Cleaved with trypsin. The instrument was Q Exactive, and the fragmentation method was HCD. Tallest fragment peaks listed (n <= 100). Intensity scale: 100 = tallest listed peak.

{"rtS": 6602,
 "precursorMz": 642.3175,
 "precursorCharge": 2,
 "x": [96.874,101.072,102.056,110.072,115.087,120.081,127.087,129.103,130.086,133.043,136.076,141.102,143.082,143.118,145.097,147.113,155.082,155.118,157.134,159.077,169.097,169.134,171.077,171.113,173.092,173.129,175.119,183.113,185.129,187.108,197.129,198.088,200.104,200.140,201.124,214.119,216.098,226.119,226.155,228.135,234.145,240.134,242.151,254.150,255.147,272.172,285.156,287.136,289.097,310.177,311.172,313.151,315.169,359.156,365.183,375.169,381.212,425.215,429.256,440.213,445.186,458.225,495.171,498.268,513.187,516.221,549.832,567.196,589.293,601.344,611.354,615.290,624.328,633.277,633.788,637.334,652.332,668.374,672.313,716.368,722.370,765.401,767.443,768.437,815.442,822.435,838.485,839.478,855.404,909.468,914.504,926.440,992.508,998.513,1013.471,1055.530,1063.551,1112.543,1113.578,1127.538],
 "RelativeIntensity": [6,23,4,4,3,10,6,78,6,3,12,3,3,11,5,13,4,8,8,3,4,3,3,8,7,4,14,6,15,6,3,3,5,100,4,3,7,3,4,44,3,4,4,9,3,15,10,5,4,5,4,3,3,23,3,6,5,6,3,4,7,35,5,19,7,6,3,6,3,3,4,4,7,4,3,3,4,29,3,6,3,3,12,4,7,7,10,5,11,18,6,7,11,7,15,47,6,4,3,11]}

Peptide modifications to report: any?
Yes, as follows: carbamidomethylation on the N-terminus and oxidation on M3.

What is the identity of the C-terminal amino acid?
Lysine (K)

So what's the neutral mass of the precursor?
Subtract 1.00728 from the m/z and multiply the result by 2: 1282.620 Da.

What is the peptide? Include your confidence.
[+57.0215]-VAM[+15.9949]SGLNDLYK
Posterior probability: 85%

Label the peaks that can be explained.
m/z 200.14: a2
m/z 129.10: a1
m/z 228.14: b2
m/z 909.47: y8
m/z 147.11: y1
m/z 136.08: imm(Y)
m/z 1127.54: y10
m/z 992.51: y9-CH4SO
m/z 285.16: int(GLN)
m/z 822.44: y7
m/z 375.17: b3
m/z 130.09: y1-NH3
m/z 310.18: y2
m/z 652.33: y5
m/z 311.17: b3-CH4SO

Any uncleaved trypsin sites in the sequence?
No site was missed.